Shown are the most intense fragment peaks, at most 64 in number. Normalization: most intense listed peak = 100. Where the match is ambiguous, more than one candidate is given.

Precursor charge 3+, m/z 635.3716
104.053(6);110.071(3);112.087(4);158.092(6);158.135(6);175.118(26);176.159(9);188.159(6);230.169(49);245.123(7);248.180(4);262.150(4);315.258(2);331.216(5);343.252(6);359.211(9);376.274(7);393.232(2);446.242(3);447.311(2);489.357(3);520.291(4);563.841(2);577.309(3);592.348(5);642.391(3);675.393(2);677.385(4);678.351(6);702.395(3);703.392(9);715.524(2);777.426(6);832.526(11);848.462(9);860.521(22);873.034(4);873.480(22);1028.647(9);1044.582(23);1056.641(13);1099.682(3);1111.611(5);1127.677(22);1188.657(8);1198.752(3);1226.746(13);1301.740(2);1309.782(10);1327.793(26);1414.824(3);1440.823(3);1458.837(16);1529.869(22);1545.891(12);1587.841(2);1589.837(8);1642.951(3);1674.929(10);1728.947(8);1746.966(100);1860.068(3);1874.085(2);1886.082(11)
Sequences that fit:
- (tmt)-ESGK(tmt)PVAVTMAISR [firm]
PTMs: a TMT 6/10/11-plex tag on the N-terminus and a TMT 6/10/11-plex tag on K4
Elemental formula: C77[13C]8H148N20[15N]2O24S
Calculated mass: 1903.0967 Da
Cleavages seen: 11 of 13
Precursor neutral mass: 1903.093 Da
Order not fixed by the main ion series: G3-K4, P5-V6
Assignments: {"104.053": "imm. M", "112.087": "imm. R-NH3", "158.092": "y1-NH3", "175.118": "y1", "230.169": "tag ion", "245.123": "y2-NH3", "262.150": "y2", "331.216": "a1", "359.211": "b1", "446.242": "b2", "577.309": "y5", "678.351": "y6", "777.426": "y7", "832.526": "a4", "848.462": "y8", "860.521": "b4", "1028.647": "a6", "1044.582": "y10", "1056.641": "b6", "1099.682": "a7", "1127.677": "b7", "1198.752": "a8", "1226.746": "b8", "1309.782": "b9-H2O", "1327.793": "b9", "1440.823": "b10-H2O", "1458.837": "b10", "1529.869": "b11", "1545.891": "y13", "1642.951": "b12"}

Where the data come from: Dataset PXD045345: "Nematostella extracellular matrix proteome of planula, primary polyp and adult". Species of origin: Nematostella vectensis. Sample conditions: material: decellularized mesoglea (extracellular matrix). The protease used was trypsin. Acquisition was done on Q Exactive.